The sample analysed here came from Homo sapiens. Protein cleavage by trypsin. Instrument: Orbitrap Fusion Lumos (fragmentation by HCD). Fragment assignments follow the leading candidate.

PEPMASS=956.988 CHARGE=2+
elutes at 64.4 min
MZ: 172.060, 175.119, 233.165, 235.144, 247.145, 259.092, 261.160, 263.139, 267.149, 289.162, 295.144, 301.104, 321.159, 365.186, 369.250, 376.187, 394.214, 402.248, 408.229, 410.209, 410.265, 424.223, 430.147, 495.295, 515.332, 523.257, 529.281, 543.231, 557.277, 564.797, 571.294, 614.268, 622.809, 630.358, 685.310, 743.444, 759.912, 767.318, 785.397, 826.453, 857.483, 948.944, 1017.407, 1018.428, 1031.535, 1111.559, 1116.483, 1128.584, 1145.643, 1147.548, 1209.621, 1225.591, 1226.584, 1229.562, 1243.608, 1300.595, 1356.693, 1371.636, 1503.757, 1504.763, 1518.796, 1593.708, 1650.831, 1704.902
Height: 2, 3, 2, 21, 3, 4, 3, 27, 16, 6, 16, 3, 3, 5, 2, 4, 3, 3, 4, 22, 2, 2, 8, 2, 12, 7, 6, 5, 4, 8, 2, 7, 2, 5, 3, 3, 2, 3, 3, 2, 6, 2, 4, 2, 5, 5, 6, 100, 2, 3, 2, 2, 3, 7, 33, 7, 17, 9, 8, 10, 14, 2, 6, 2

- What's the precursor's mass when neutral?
  From (m/z − 1.00728) × 2 we get 1911.961 Da.

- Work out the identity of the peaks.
  175.119 → y1
233.165 → internal FL-CO
235.144 → a2
247.145 → internal VF
261.160 → internal FL
263.139 → b2
267.149 → internal FF-CO
289.162 → y2
295.144 → internal FF
376.187 → internal FLD
394.214 → internal VFF
402.248 → y3
408.229 → internal FFL
410.209 → b3
515.332 → y4
523.257 → internal FFLD
529.281 → a4
557.277 → b4
564.797 → y9++
630.358 → y5
743.444 → y6
785.397 → b6
857.483 → y7
1031.535 → y8
1111.559 → y9-NH3
1128.584 → y9
1225.591 → y10-H2O
1226.584 → y10-NH3
1243.608 → y10
1356.693 → y11
1503.757 → y12
1504.763 → y12 isotope
1650.831 → y13

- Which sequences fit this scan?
  YVFFLDPC(+71.04)NLDLINR
Confidence: 0.90
Close rivals: nothing close

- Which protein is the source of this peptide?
  Choline transporter-like protein 1 (SLC44A1, Q8WWI5), residues 91 to 105.

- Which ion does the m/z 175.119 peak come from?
  m/z 175.119 is due to y1, that is, the last residue (R), charge 1+.

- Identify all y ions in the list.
  y1, y2, y3, y4, y5, y6, y7, y8, y9, y10, y11, y12 and y13.